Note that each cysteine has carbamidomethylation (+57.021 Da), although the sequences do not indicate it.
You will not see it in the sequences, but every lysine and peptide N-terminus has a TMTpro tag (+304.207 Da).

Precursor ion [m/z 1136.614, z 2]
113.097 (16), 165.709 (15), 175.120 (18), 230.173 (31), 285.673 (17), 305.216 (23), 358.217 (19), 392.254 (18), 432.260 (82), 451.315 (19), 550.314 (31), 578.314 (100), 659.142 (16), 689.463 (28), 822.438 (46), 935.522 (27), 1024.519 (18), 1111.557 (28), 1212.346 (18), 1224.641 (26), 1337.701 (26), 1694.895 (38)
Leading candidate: SGEPFIILSGGLSYDTVGR
Confidence: 0.99
Modifications: only the fixed ones
Theoretical neutral mass: 2271.2072 Da
Intensity explained: 76%
Bonds covered: 9 of 18
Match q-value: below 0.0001
From protein: Syntaxin-binding protein 5 (Stxbp5, Q8K400)
Residues: 306-324
Organism: Mus musculus
Fragment annotation: y1 = 175.12 | y4 = 432.26 | y10 = 1024.52 | y11 = 1111.56 | y12 = 1224.64 | y13 = 1337.70 | y16 = 1694.90 | b1 = 392.25 | b3 = 578.31 | b5 = 822.44 | b6 = 935.52 | a3 = 550.31 | internal PFI = 358.22 | cleaved tag = 305.22

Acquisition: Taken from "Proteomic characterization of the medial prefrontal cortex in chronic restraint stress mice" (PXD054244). The sample under study is from Mus musculus. Conditions of this sample: material: medial prefrontal cortex. The protease here was trypsin. Acquired on Orbitrap Fusion Lumos.